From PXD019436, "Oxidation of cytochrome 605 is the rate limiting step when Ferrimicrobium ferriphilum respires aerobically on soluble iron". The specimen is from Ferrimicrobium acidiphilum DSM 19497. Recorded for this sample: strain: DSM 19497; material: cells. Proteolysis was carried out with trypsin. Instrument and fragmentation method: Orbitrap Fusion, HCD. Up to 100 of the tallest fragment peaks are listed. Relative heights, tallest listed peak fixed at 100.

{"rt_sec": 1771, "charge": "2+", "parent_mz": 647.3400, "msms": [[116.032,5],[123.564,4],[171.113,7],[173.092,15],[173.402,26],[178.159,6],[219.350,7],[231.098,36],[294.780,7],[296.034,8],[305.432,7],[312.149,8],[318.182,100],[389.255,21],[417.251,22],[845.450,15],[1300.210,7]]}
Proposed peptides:
1) IGFVVEPVGVDY (prob. 45%)
Observed mass: 1292.665 Da
Fragment annotation: 318.182: b3 | 417.251: b4 | 389.255: a4 | 171.113: b2